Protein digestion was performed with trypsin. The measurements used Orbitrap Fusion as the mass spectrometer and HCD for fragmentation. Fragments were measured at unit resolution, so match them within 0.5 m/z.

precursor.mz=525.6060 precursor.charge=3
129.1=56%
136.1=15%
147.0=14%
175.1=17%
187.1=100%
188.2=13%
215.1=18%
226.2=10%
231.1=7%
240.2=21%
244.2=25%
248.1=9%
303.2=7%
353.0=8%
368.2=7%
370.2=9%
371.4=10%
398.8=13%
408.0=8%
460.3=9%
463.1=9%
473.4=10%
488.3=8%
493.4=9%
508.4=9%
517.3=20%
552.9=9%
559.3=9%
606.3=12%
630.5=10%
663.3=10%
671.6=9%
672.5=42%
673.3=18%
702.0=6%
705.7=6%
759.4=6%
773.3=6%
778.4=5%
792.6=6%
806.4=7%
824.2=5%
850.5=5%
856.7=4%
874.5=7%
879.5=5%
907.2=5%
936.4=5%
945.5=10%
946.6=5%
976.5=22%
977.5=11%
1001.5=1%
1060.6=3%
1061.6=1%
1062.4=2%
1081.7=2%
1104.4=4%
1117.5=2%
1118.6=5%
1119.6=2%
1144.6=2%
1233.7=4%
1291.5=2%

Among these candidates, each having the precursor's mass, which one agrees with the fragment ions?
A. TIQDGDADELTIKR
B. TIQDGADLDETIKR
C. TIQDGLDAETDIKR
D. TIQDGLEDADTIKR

Option A.

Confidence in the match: 0.99
Ions assigned: y1 (175.1) | y2 (303.2) | y4 (517.3) | y5 (630.5) | y6 (759.4) | y7 (874.5) | y8 (945.5) | y9 (1060.6) | y10 (1117.5) | y10++ (559.3) | b2 (215.1) | a2 (187.1) | y8++ or b9++ (473.4) | y8 isotope (946.6) | y9 isotope (1061.6)